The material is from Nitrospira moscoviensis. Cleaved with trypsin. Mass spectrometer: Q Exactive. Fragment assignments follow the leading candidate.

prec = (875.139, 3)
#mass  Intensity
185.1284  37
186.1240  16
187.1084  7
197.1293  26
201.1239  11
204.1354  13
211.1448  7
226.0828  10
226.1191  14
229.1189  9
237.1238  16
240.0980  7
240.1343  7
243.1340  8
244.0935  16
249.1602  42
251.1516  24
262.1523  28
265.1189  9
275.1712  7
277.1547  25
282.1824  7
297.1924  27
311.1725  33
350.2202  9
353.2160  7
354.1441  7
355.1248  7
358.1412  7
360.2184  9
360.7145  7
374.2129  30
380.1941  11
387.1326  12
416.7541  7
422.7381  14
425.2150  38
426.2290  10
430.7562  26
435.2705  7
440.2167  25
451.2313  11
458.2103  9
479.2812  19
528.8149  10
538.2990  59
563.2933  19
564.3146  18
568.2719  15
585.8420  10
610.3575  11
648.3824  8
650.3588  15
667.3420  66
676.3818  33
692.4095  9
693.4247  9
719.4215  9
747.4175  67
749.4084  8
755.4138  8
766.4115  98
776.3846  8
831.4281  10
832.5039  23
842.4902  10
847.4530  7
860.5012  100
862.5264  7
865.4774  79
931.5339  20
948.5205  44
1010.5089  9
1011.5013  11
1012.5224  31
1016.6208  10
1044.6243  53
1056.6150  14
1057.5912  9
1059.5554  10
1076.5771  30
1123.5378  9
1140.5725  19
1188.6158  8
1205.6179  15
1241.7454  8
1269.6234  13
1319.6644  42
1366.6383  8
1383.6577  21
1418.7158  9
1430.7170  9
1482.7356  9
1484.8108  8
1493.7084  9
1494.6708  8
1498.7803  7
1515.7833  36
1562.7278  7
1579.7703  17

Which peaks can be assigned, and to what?
mz,ion
185.1284,b2
197.1293,PV internal
201.1239,VE-CO internal
211.1448,LP internal
226.0828,NE-H2O internal
229.1189,VE internal
243.1340,EL internal
244.0935,NE internal
249.1602,LY-CO internal
251.1516,HI internal
262.1523,y2
277.1547,LY internal
282.1824,b3
297.1924,PAK internal
311.1725,PVN internal
353.2160,b4
374.2129,b7++
380.1941,EHI internal
425.2150,y3
430.7562,b8++
435.2705,HIAL internal
440.2167,PVNE internal
451.2313,EHIA internal
538.2990,y4
563.2933,PAKEH internal
568.2719,PVNEQ internal
610.3575,b6
667.3420,y5
676.3818,PAKEHI internal
719.4215,a7
747.4175,b7
766.4115,y6
832.5039,a8
842.4902,b8-H2O
860.5012,b8
865.4774,y7
931.5339,b9
948.5205,y8-CH4SO
1012.5224,y8
1016.6208,a10
1044.6243,b10
1076.5771,y9-CH4SO
1123.5378,y9-NH3
1140.5725,y9
1205.6179,y10-CH4SO
1269.6234,y10
1319.6644,y11-CH4SO
1366.6383,y11-NH3
1383.6577,y11
1482.7356,y12
1515.7833,y13-CH4SO
1579.7703,y13

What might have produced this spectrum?
ALPAKEHIALPVNEQM(ox)VVELYSR (confidence 99%)

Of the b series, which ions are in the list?
b2, b3, b4, b6, b7, b8, b9 and b10.

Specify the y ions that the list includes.
y2, y3, y4, y5, y6, y7, y8, y9, y10, y11, y12 and y13.

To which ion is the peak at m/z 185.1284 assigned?
The ion observed at m/z 185.1284 is b2. It represents the first 2 residues (AL), charge 1+.